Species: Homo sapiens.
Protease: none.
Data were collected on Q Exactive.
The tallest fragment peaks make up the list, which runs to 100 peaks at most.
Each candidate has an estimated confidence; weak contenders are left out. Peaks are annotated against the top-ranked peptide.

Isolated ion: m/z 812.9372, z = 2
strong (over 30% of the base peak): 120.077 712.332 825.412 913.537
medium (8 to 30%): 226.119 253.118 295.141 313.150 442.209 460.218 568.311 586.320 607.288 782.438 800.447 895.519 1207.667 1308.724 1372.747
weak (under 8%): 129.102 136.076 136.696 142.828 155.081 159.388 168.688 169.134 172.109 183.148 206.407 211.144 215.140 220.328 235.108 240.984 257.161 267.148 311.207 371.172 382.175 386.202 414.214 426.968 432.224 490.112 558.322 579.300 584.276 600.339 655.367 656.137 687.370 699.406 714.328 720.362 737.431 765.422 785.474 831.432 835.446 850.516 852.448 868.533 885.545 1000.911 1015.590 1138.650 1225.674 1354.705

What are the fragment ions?
253.118 y2 +FS
712.332 y7
825.412 y8 +L
257.161 b3 +AGK
386.202 b4 +E
586.320 b6 +TV
687.370 b7 +T
800.447 b8 +I
913.537 b9 +L
1138.650 b12 +PGA
1225.674 b13 +S
1372.747 b14 +F
235.108 y2-H2O
382.175 y3-H2O
568.311 b6-H2O
782.438 b8-H2O
895.519 b9-H2O
1207.667 b13-H2O
558.322 a6
885.545 a9
155.081 internal PG
183.148 internal LP-CO
211.144 internal LP
215.140 internal TI
226.119 internal PGA
313.150 internal PGAS
460.218 internal PGASF
607.288 internal PGASFF

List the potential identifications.
AGKETVTILPGASFFS (secure)